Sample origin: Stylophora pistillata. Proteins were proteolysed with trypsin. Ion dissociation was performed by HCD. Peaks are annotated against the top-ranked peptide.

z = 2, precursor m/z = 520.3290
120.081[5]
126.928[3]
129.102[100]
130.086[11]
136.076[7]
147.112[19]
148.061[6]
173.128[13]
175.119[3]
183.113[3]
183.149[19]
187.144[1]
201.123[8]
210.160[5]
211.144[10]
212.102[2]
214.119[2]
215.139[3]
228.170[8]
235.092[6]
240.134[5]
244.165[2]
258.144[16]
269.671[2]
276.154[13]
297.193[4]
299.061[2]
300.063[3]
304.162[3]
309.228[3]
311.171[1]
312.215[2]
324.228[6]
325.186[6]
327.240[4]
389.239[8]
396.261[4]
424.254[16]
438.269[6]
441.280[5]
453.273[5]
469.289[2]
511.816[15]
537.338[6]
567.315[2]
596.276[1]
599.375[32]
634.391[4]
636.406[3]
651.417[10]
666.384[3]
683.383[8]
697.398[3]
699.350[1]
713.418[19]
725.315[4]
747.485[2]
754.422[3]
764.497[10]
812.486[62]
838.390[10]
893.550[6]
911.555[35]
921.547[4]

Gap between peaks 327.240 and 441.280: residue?
For a gap of 114.040, the match is asparagine (N), with residue mass 114.043.

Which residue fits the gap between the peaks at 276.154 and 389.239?
A gap of 113.085 fits leucine or isoleucine (L/I), residue mass 113.084.

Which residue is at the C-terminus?
It is lysine (K).

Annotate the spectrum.
147.112 [y_1 +K]; 276.154 [y_2 +E]; 389.239 [y_3 +I]; 599.375 [y_5 +PL]; 713.418 [y_6 +N]; 812.486 [y_7 +V]; 911.555 [y_8 +V]; 228.170 [b_2 +KV]; 327.240 [b_3 +V]; 441.280 [b_4 +N]; 269.671 [b_5 2+ +P]; 651.417 [b_6 +L]; 764.497 [b_7 +I]; 893.550 [b_8 +E]; 129.102 [y_1-H2O]; 130.086 [y_1-NH3]; 258.144 [y_2-H2O]; 210.160 [b_2-H2O]; 211.144 [b_2-NH3]; 309.228 [b_3-H2O]; 424.254 [b_4-NH3]; 634.391 [b_6-NH3]; 438.269 [b_8-H2O 2+]; 511.816 [parent-NH3 2+]; 212.102 [int(NP)]; 214.119 [int(VN)]; 311.171 [int(VNP)]; 324.228 [int(PLI)]; 325.186 [int(NPL)]; 453.273 [int(PLIE)]

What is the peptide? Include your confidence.
* KVVNPLIEK (confidence 99%)

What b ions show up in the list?
b2, b3, b4, b5, b6, b7 and b8.

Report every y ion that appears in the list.
y1, y2, y3, y5, y6, y7 and y8.